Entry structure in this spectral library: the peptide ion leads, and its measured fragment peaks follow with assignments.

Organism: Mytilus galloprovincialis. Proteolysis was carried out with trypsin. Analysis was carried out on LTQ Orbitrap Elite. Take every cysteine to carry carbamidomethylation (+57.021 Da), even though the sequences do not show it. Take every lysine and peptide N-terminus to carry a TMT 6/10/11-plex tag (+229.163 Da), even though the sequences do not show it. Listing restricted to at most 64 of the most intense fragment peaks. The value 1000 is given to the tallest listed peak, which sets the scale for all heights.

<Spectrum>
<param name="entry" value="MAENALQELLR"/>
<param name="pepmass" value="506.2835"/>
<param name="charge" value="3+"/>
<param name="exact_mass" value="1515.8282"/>
<mz>101.071 102.055 125.587 156.318 158.092 175.119 199.180 215.128 215.138 227.176 230.170 240.098 242.151 251.247 255.261 258.108 271.177 288.203 333.216 353.182 361.211 371.192 401.287 404.253 422.229 432.248 491.489 495.742 512.320 530.330 533.295 558.951 560.281 561.291 578.318 626.365 629.301 630.313 640.378 641.362 647.340 658.388 675.334 718.377 723.698 729.352 746.371 753.082 754.441 771.472 852.506 859.451 862.973 884.450 929.468 959.880 974.293 1026.683 1053.665 1139.305 1244.648 1275.180 1345.602 1513.623</mz>
<int>60 65 21 22 43 229 33 22 23 29 75 28 43 57 67 87 78 56 43 37 163 47 175 43 20 339 21 27 27 229 65 21 21 583 27 24 21 34 53 233 217 656 1000 292 21 31 433 34 25 229 27 48 23 26 37 26 29 26 41 28 35 32 32 36</int>
<ion>"imm(Q)" "imm(E)" "" "" "y(1)-NH3" "y(1)" "LL-CO internal" "" "" "LL internal" "cleaved tag" "QE-H2O internal" "LQ internal" "" "" "QE internal" "y(2)-NH3" "y(2)" "a(1)" "LQE-H2O internal" "b(1)" "LQE internal" "y(3)" "a(2)" "" "b(2)" "" "" "y(4)-H2O" "y(4)" "a(3)" "" "" "b(3)" "" "" "" "" "y(5)-H2O" "y(5)-NH3" "a(4)" "y(5)" "b(4)" "a(5)" "" "" "b(5)" "" "y(6)-NH3" "y(6)" "" "b(6)" "" "" "" "" "" "" "" "" "" "" "" ""</ion>
</Spectrum>
Probability correct: 0.99